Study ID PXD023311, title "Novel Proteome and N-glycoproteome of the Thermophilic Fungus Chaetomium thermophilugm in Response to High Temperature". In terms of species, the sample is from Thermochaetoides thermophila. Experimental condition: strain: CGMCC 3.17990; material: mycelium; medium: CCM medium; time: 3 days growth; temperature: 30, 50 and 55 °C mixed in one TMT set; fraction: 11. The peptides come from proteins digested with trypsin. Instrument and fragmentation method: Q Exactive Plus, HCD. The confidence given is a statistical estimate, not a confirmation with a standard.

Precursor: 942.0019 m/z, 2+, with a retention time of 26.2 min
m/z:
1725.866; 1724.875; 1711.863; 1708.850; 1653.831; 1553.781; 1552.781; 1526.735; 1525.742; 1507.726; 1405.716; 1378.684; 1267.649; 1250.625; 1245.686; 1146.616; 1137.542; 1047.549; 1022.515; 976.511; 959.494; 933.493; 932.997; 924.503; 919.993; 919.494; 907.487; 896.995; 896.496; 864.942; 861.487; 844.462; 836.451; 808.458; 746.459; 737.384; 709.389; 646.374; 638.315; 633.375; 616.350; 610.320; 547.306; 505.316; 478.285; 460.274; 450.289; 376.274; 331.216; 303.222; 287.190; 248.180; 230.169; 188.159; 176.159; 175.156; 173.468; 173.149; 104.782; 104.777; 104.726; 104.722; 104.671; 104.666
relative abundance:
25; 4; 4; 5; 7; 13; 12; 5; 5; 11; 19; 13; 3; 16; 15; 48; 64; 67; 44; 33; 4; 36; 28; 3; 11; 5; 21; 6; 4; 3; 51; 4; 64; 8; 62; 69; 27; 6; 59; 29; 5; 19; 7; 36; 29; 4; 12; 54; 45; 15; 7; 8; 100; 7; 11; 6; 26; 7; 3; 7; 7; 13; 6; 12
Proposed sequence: [+229.1629]-TFC[+57.0215]VVADDLQEK[+229.1629]
Confidence: 99%
Other contenders: none close
Molecular formula: C77[13C]8H137N17[15N]2O26S; Calculated mass: 1881.9912 Da; Share of listed intensity explained: 83%; Bonds covered: 11 of 11; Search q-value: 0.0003; From protein: Methyltransferase-like protein (CTHT_0029030, G0S816); Residues: 249-260
Fragment annotation: 376.27: y1, 505.32: y2, 633.38: y3, 746.46: y4, 861.49: y5, 976.51: y6, 1047.55: y7, 1146.62: y8, 1245.69: y9, 1405.72: y10, 1552.78: y11, 331.22: b1, 478.29: b2, 638.32: b3, 737.38: b4, 836.45: b5, 907.49: b6, 1022.52: b7, 1137.54: b8, 1250.63: b9, 1378.68: b10, 1507.73: b11, 616.35: y3-NH3, 844.46: y5-NH3, 959.49: y6-NH3, 460.27: b2-H2O, 303.22: a1, 450.29: a2, 610.32: a3, 709.39: a4, 808.46: a5, 933.00: parent-H2O 2+, 933.49: parent-NH3 2+, 230.17: whole tag, 1553.78: y11 isotope